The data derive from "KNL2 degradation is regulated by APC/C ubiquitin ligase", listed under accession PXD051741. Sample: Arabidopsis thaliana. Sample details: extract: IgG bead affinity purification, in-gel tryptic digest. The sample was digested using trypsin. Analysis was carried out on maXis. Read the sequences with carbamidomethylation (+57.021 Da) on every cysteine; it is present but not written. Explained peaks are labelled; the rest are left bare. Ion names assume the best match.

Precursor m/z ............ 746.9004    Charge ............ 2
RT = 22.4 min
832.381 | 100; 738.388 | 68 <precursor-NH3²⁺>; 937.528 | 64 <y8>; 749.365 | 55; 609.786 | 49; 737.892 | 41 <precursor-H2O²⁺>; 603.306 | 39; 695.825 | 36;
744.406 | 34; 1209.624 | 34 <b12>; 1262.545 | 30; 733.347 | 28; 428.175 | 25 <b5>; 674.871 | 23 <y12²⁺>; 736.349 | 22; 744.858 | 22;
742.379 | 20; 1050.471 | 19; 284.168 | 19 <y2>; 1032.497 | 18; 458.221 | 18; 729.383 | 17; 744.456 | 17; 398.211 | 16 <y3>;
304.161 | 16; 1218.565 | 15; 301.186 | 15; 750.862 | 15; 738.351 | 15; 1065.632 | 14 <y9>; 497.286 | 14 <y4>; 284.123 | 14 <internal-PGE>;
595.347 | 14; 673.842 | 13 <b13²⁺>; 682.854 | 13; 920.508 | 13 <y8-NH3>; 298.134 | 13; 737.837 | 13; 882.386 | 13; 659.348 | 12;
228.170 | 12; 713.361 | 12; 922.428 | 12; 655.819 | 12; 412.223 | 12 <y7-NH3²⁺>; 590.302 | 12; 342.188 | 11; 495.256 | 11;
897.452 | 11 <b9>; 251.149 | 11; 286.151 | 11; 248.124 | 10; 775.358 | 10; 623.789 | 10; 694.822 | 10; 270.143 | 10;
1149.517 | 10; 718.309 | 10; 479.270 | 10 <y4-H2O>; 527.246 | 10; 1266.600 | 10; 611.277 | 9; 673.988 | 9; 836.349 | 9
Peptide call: SGPGEKPMIVVNHK (prob. 0.99)
Mods: none
Precursor mass error: -0.4 ppm
Matched intensity: 30%
Bond coverage: 8 of 13
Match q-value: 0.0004
Measured neutral mass: 1491.786 Da